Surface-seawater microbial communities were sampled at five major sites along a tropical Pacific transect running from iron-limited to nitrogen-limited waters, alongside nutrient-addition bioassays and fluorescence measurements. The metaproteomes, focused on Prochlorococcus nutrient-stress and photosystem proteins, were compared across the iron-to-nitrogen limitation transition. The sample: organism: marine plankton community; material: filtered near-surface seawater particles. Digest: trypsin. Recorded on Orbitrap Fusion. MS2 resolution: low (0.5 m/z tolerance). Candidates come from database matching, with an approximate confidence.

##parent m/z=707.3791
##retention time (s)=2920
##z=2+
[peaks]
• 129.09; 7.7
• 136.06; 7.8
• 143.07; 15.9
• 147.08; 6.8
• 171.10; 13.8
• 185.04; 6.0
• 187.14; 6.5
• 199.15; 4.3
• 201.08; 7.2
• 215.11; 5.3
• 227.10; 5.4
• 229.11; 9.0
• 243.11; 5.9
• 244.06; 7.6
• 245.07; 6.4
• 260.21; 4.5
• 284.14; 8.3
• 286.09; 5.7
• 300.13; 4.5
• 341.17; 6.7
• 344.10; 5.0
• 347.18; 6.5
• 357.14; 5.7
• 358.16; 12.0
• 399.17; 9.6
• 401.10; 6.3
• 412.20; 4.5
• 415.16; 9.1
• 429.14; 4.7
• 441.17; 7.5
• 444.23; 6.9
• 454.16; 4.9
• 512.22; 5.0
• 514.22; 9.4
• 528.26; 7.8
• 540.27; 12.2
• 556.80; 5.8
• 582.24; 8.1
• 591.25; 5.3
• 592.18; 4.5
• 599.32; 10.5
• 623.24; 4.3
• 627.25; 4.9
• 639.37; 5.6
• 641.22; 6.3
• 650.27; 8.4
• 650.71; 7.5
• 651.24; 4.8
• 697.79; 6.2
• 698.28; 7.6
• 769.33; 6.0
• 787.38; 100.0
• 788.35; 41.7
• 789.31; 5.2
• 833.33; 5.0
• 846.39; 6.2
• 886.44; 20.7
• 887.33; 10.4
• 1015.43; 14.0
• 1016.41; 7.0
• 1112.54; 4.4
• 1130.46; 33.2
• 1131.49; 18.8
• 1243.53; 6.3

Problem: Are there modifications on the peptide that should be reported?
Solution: No.

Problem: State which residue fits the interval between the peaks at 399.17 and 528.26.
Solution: The step is 129.09; glutamate (E) has residue mass 129.04 and matches it.

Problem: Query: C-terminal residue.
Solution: Lysine, written K.

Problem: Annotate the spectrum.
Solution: 147.08 -> y1 +K; 347.18 -> y3 +VT; 591.25 -> y5 +ED; 787.38 -> y7 +PV; 886.44 -> y8 +V; 1015.43 -> y9 +E; 1130.46 -> y10 +D; 1243.53 -> y11 +I; 171.10 -> b2 +GL; 284.14 -> b3 +I; 399.17 -> b4 +D; 528.26 -> b5 +E; 627.25 -> b6 +V; 129.09 -> y1-H2O; 444.23 -> y4-H2O; 769.33 -> y7-H2O; 1112.54 -> y10-H2O; 143.07 -> a2; 599.32 -> a6; 698.28 -> p-H2O++; 788.35 -> y7 isotope; 887.33 -> y8 isotope; 1016.41 -> y9 isotope; 1131.49 -> y10 isotope

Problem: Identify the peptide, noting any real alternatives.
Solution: GLIDEVPVEDVTK
Probability correct: 0.99

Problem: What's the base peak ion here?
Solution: m/z 787.38 is assigned as y7, that is, the last 7 residues (PVEDVTK), charge 1+.

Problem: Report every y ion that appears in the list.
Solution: y1, y3, y5, y7, y8, y9, y10 and y11.